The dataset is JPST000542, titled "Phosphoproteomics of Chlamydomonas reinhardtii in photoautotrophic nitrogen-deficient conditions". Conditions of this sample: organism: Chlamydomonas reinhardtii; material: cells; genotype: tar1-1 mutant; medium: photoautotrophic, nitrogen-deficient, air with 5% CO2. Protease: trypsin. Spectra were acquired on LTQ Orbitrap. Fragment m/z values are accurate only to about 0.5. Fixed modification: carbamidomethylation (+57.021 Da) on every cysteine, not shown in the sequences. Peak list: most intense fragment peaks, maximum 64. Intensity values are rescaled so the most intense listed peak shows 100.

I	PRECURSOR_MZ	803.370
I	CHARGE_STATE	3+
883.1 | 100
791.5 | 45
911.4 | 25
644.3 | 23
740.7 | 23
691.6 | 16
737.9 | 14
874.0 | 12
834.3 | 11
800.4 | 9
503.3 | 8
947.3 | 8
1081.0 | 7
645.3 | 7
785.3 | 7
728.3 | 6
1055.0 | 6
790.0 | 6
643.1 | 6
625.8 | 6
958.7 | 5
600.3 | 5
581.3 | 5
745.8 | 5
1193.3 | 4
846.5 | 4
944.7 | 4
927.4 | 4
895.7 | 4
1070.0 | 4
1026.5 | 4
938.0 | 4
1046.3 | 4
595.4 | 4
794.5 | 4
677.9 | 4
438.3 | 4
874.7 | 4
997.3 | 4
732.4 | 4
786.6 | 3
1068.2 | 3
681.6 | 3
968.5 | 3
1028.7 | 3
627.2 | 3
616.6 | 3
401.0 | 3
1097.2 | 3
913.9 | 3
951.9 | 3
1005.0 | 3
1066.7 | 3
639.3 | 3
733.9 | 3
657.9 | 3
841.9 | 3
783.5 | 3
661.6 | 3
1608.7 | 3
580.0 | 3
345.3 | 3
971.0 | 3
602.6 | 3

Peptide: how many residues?
Its length is 22 residues.

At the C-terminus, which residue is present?
Arginine, symbol R.

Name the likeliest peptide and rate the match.
IWTDQPAVDS[+79.9663]PCGTPTVASLGR
Probability: 0.90
Other possibilities: IWTDQPAVDSPCGT[+79.9663]PTVASLGR (confidence 0.05)
These differ only in where the modification sits.

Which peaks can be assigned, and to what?
345.3: y3, 503.3: y5, 800.4: y8, 691.6: y13^2+, 834.3: y16^2+, 883.1: y17^2+, 1055.0: y20^2+, 644.3: b5, 911.4: b8, 1026.5: b9, 1608.7: b14, 783.5: y8-NH3, 785.3: y16-H3PO4^2+, 874.0: y17-H2O^2+, 627.2: b5-NH3, 794.5: b7-H2O, 740.7: y14-H2O^2+ or y14-NH3^2+, 645.3: b5 M+1

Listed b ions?
b5, b8, b9 and b14.

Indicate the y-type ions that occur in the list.
y3, y5, y8, y13, y16, y17 and y20.